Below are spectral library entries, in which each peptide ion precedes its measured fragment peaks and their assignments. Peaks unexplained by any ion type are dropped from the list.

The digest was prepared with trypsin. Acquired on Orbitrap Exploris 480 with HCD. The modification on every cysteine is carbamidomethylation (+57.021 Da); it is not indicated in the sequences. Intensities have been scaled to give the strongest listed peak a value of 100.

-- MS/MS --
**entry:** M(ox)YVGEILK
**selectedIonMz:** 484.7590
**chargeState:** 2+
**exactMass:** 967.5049
  129.102 / 100 y1-18
  136.076 / 96 imm. Y
  452.760 / 76 p-64(2+)
  147.113 / 76 y1
  559.348 / 53 y5
  658.414 / 49 y6
  283.111 / 45 a2
  104.053 / 42 imm. M
  102.055 / 38 imm. E
  130.086 / 36 y1-17
  260.196 / 34 y2
  821.483 / 17 y7
Confidence: 0.99

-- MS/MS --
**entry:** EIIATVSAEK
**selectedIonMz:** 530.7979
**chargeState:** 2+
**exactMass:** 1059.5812
  215.139 / 100 a2
  705.378 / 91 y7
  818.462 / 72 y8
  634.341 / 58 y6
  243.134 / 36 b2
  434.224 / 27 y4
  533.293 / 19 y5
  338.208 / 18 b3-18
  687.369 / 13 y7-18
  225.123 / 10 b2-18
  400.729 / 8 y8-18(2+)
  185.128 / 8 internal IA
  157.133 / 8 internal IA-28
  276.155 / 7 y2
  347.193 / 6 y3
  147.113 / 6 y1
  129.102 / 6 y1-18
  102.055 / 6 a1
  288.120 / 5 internal SAE
  173.128 / 5 internal TV-28
  800.446 / 4 y8-18
  258.145 / 4 y2-18
  356.218 / 4 b3
  268.165 / 4 internal IAT-18
  409.242 / 4 b4-18
  286.176 / 3 internal IAT
  141.065 / 3 internal SA-18
  159.076 / 3 internal SA
  201.123 / 3 internal TV
  359.194 / 3 internal ATVS
  173.092 / 3 internal AT
  270.109 / 3 internal SAE-18
  130.086 / 3 y1-17
  616.334 / 2 y6-18
  344.189 / 2 y7-18(2+)
  199.180 / 2 internal II-28
  227.175 / 2 internal II
Confidence: 0.99